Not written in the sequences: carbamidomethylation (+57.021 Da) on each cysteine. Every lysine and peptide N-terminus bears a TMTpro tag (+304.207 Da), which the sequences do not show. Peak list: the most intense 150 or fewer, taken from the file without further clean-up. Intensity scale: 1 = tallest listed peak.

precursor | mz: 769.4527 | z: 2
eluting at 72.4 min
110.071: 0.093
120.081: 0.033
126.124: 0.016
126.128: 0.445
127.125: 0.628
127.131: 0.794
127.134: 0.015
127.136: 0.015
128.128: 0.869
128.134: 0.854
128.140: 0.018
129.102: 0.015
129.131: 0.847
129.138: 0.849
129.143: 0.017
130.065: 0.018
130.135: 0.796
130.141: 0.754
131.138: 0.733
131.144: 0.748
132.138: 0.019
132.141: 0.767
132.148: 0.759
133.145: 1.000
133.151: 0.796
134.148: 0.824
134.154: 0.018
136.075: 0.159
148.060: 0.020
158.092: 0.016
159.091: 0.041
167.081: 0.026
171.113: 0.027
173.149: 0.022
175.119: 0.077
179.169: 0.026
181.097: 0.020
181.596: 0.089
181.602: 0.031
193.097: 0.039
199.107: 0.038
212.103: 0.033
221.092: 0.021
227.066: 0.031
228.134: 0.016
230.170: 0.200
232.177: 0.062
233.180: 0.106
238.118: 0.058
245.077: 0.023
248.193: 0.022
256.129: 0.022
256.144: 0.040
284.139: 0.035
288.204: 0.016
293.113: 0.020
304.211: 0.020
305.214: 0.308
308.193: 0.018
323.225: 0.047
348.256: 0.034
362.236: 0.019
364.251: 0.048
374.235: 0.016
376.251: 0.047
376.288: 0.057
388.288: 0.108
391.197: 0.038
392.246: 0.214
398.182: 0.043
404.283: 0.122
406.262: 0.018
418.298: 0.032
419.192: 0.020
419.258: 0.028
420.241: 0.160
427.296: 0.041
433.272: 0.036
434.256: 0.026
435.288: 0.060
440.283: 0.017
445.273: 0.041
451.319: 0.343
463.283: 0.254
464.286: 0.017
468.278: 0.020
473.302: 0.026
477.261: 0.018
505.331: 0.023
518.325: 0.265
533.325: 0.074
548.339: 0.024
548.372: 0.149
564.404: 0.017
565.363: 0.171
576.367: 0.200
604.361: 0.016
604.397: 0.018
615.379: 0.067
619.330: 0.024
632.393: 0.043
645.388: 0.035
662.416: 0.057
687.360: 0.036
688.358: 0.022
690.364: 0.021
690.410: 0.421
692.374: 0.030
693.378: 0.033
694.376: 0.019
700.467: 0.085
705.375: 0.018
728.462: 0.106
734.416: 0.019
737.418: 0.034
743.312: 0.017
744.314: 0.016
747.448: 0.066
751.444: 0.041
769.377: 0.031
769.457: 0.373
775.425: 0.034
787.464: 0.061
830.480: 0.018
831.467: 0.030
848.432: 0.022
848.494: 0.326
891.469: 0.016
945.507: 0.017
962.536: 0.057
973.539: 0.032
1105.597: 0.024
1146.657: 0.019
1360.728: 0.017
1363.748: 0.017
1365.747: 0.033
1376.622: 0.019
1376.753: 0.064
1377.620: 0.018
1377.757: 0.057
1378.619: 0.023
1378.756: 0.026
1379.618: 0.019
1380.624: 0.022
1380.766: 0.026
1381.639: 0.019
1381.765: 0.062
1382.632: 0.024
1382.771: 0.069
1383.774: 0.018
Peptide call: SALNPWNK (0.99)
Formula: C58[13C]14H114N14[15N]4O18
Calculated mass: 1536.8910 Da
Mass error: -0.1 ppm
Source protein: 4-hydroxyphenylpyruvate dioxygenase (Hpd, P49429)
Residues: 73-80
Species: Mus musculus
Observed mass: 1536.891 Da
Cleavage: one end was not made by the enzyme
Order taken from the database: none
Annotated peaks:
- 451.319: y1
- 565.363: y2
- 751.444: y3
- 848.494: y4
- 962.536: y5
- 1146.657: y7
- 392.246: b1
- 463.283: b2
- 576.367: b3
- 690.410: b4
- 787.464: b5
- 973.539: b6
- 548.339: y2-NH3
- 734.416: y3-NH3
- 830.480: y4-H2O
- 831.467: y4-NH3
- 945.507: y5-NH3
- 445.273: b2-H2O
- 364.251: a1
- 435.288: a2
- 548.372: a3
- 662.416: a4
- 769.457: prec(2+)
- 398.182: internal NPW
- 159.091: imm. W
- 305.214: cleaved tag
- 126.124: reporter ion
- 126.128: reporter ion
- 127.125: reporter ion
- 127.131: reporter ion
- 127.134: reporter ion
- 127.136: reporter ion
- 128.128: reporter ion
- 128.134: reporter ion
- 128.140: reporter ion
- 129.131: reporter ion
- 129.138: reporter ion
- 129.143: reporter ion
- 130.135: reporter ion
- 130.141: reporter ion
- 131.138: reporter ion
- 131.144: reporter ion
- 132.138: reporter ion
- 132.141: reporter ion
- 132.148: reporter ion
- 133.145: reporter ion
- 133.151: reporter ion
- 134.148: reporter ion
- 134.154: reporter ion
- 464.286: b2 M+1

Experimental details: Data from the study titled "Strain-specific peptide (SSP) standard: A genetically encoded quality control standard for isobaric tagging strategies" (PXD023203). Sample organism: Mus musculus. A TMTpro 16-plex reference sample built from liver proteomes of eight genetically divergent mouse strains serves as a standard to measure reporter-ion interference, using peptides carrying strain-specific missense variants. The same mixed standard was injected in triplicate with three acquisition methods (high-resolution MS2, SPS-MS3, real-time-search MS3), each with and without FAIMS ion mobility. Conditions of this sample: material: liver; mixed channels: liver from 8 mouse strains (129S1/SvImJ, A/J, C57BL/6J, CAST/EiJ, NOD/ShiLtJ, NZO/HlLtJ, PWK/PhJ, WSB/EiJ). Digestion was done with trypsin. Instrument: Orbitrap Eclipse; fragmentation: HCD.